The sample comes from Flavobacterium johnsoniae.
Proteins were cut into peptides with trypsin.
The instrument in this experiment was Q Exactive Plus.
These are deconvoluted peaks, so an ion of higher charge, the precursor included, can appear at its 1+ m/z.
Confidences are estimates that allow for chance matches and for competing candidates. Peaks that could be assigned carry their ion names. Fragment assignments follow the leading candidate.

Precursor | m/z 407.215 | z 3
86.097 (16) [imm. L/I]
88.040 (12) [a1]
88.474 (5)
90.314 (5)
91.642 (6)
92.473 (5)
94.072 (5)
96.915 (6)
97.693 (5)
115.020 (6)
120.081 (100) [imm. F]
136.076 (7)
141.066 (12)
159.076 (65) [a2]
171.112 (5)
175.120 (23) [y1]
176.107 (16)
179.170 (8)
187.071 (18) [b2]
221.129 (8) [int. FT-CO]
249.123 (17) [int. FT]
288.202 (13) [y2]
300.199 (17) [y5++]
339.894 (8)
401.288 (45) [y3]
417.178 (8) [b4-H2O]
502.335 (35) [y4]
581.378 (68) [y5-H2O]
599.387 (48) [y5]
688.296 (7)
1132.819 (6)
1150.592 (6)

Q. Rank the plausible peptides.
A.
1. DAFTADPTLLR - 99%

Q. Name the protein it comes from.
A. Tetratricopeptide repeat-containing protein (SAMN05444388_1117, A0A1M5T6F1), residues 183 to 193; number of other genes with the same peptide: 1.

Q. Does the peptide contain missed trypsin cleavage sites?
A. No missed cleavages.

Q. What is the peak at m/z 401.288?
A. At m/z 401.288 the ion is y3, which denotes the last 3 residues (LLR), charge 1+.